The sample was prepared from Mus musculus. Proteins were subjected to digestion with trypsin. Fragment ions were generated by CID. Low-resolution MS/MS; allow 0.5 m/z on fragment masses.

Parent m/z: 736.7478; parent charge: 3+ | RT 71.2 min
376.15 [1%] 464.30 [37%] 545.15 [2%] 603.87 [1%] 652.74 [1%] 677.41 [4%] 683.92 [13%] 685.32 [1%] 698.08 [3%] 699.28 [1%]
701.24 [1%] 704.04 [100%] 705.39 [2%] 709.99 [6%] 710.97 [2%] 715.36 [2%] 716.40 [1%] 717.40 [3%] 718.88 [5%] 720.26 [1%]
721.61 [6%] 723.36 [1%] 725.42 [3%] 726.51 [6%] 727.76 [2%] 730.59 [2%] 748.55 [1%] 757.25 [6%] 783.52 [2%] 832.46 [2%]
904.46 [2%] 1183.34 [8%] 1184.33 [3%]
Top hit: [+229.1629]-ESVPDFPLS[+79.9663]PPK[+229.1629]K[+229.1629]
Confidence: 0.99
Mods: a TMT 6/10/11-plex tag on the N-terminus, phosphorylation on S9, a TMT 6/10/11-plex tag on K12 and a TMT 6/10/11-plex tag on K13
Explained intensity: 74%
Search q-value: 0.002
From protein: Stathmin (Stmn1, P54227)
Organism: Mus musculus
Matched peaks: 464.30 [y4++]; 545.15 [b3]; 677.41 [y8-H3PO4++]; 704.04 [parent-H3PO4+++]; 717.40 [y8-H2O++]; 726.51 [y8++]; 757.25 [b5]; 783.52 [y10-H3PO4++]; 1183.34 [b9-H3PO4]; 1184.33 [b9-H3PO4 iso1]